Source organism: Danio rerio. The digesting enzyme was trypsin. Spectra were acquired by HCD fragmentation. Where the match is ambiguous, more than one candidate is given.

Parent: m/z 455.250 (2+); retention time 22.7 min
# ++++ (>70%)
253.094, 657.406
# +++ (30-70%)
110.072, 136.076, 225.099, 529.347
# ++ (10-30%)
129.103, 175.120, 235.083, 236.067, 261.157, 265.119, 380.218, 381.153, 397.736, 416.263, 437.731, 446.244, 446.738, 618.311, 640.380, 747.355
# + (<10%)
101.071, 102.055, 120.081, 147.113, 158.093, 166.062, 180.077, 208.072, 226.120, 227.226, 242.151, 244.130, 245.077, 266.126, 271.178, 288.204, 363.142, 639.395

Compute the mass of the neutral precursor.
The value is 908.485 Da, the product of (m/z − 1.00728) and 2.

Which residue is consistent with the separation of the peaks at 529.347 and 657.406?
The observed gap, 128.059, agrees with the residue mass of glutamine (Q), 128.059.

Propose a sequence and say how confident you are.
DHQLQIR [99%]

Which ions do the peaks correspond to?
immonium Q 101.07 | immonium H 110.07 | y1-NH3 158.09 | y1 175.12 | a2 225.10 | b2-H2O 235.08 | int. QL 242.15 | b2 253.09 | int. HQ 266.13 | y2-NH3 271.18 | y2 288.20 | b3-H2O 363.14 | b3 381.15 | y6++ 397.74 | y3 416.26 | precursor-H2O++ 446.24 | precursor-NH3++ 446.74 | y4 529.35 | y5-NH3 640.38 | y5 657.41

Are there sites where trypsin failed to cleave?
There are none.

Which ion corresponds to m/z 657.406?
Assignment for m/z 657.406: y5, i.e. the last 5 residues (QLQIR), charge 1+.

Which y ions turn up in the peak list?
y1, y2, y3, y4, y5 and y6.

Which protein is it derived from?
GDP-Man:Man(3)GlcNAc(2)-PP-Dol alpha-1,2-mannosyltransferase (alg11, Q7ZW24), residues 316 to 322.